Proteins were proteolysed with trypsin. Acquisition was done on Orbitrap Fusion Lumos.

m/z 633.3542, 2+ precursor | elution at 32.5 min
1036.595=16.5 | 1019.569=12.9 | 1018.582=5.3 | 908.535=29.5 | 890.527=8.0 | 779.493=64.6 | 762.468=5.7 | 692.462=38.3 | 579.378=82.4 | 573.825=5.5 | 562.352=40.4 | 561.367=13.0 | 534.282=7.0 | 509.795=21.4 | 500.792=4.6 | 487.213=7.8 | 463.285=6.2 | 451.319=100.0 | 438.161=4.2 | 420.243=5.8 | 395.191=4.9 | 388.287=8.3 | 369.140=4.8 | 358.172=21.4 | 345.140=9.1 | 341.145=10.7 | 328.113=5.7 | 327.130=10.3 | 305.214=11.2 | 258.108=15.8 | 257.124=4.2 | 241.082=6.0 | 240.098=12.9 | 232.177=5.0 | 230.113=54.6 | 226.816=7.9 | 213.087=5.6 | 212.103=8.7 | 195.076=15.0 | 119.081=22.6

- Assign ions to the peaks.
  451.319 y1, 579.378 y2, 779.493 y4, 230.113 b2, 562.352 y2-NH3, 692.462 y3, 908.535 y5, 509.795 y6-H2O++, 358.172 b3, 1036.595 y6, 258.108 QE internal, 561.367 y2-H2O, 240.098 QE-H2O internal, 1019.569 y6-NH3, 305.214 intact tag, 341.145 b3-NH3, 327.130 QES-H2O internal, 345.140 QES internal, 212.103 b2-H2O, 890.527 y5-H2O, 487.213 b4, 762.468 y4-NH3, 213.087 b2-NH3, 573.825 y7-H2O++, 1018.582 y6-H2O, 257.124 QQ internal

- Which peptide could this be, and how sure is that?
  TQQESLQK(+304.21) 0.99

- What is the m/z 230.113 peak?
  It is b2 at m/z 230.113: the first 2 residues (TQ), charge 1+.

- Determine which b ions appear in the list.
  b2, b3 and b4.

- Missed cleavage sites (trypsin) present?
  There are none.

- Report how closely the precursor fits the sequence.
  Calculation gives m/z 633.3547, hence an error of -0.7 ppm.